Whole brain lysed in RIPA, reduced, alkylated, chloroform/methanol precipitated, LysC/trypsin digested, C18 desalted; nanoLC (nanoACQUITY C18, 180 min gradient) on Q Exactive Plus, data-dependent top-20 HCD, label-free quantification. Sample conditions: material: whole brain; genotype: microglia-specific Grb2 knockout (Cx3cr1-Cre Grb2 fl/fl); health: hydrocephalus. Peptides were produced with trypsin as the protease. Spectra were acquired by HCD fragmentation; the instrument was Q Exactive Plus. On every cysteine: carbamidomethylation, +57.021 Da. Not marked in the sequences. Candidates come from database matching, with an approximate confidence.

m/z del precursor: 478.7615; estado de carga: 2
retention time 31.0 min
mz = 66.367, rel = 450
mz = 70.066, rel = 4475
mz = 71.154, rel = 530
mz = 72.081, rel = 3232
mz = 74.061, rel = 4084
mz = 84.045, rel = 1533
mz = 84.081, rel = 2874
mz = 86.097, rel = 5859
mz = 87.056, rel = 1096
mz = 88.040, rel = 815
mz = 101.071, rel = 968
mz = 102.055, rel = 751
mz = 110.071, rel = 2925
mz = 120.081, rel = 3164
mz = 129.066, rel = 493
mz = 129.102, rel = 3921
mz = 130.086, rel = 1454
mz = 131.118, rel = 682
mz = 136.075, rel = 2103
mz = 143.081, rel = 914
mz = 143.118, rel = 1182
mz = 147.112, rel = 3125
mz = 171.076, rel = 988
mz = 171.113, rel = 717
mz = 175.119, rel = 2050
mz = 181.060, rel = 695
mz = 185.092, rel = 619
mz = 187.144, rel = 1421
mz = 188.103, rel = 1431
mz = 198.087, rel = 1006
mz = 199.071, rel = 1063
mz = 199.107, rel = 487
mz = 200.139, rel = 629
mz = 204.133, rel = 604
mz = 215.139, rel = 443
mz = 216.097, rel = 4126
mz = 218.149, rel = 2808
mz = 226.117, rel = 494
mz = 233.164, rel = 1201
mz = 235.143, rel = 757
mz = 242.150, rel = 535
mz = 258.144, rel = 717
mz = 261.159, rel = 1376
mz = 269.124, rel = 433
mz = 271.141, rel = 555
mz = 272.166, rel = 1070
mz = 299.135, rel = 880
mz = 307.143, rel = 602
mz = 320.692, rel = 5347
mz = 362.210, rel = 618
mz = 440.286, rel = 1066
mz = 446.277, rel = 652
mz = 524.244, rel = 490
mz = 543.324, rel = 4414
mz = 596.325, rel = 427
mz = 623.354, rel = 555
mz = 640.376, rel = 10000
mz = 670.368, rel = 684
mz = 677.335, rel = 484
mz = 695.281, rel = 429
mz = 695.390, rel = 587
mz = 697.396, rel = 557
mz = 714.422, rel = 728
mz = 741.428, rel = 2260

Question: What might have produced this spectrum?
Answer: NTTPPSLAR [confident]

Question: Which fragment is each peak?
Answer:
  70.066 Imm-P
  74.061 Imm-T
  86.097 Imm-L/I
  87.056 a1
  171.113 internal TP-CO
  175.119 y1
  185.092 internal PS
  188.103 a2
  198.087 b2-H2O
  199.071 b2-NH3
  199.107 internal TP
  216.097 b2
  272.166 y5^2+
  299.135 b3-H2O
  320.692 y6^2+
  362.210 y7-H2O^2+
  543.324 y5
  623.354 y6-NH3
  640.376 y6
  741.428 y7

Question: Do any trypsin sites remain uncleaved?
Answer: None.

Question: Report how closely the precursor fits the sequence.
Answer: Against the calculated m/z of 478.7616, the error is -0.3 ppm.